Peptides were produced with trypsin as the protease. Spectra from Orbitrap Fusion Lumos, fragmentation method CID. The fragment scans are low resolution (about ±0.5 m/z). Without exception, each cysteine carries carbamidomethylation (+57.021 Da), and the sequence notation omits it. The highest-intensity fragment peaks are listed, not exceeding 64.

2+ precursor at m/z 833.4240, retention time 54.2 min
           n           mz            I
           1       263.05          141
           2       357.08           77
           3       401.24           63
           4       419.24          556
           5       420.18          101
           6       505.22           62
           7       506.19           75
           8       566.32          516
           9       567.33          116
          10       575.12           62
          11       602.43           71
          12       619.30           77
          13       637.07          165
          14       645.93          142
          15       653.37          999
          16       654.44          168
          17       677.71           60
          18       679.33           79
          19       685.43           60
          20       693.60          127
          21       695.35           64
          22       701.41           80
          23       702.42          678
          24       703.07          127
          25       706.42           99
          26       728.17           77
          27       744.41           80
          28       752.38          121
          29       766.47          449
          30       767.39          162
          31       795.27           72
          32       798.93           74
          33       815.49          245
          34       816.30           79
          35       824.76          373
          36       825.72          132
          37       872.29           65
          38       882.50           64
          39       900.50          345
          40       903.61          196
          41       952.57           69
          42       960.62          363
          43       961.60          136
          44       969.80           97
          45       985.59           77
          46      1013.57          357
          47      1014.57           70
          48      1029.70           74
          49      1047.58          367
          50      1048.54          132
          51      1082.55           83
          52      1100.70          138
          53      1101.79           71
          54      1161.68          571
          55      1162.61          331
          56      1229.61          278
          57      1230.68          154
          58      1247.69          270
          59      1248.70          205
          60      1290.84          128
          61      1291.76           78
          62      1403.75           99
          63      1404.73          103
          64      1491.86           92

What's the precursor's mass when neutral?
First m/z − 1.00728, then × 2: 1664.833 Da.

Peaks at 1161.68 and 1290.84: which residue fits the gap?
Measured gap 129.16 versus residue mass 129.04: a match to glutamate (E).

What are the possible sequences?
  YVLENSGHLSFPFR (0.99)

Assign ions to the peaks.
b2 = 263.05 | y3-H2O = 401.24 | y3 = 419.24 | y3 M+1 = 420.18 | b4 = 505.22 | y4 = 566.32 | y4 M+1 = 567.33 | b5-NH3 = 602.43 | b5 = 619.30 | y11-H2O^2+ = 637.07 | y11^2+ = 645.93 | y5 = 653.37 | y5 M+1 = 654.44 | y12-H2O^2+ = 693.60 | y12^2+ = 702.42 | b6 = 706.42 | y6 = 766.47 | y6 M+1 = 767.39 | parent-H2O^2+ = 824.76 | b8-H2O = 882.50 | b8 = 900.50 | y7 = 903.61 | y8 = 960.62 | y8 M+1 = 961.60 | a9 = 985.59 | b9 = 1013.57 | b9 M+1 = 1014.57 | y9-H2O = 1029.70 | y9 = 1047.58 | y9 M+1 = 1048.54 | b10-H2O = 1082.55 | b10 = 1100.70 | b10 M+1 = 1101.79 | y10 = 1161.68 | y10 M+1 = 1162.61 | b11-H2O = 1229.61 | b11 = 1247.69 | b11 M+1 = 1248.70 | y11 = 1290.84 | y11 M+1 = 1291.76 | y12 = 1403.75 | y12 M+1 = 1404.73 | b13 = 1491.86

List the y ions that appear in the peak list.
y3, y4, y5, y6, y7, y8, y9, y10, y11 and y12.

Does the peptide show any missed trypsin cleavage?
It has none.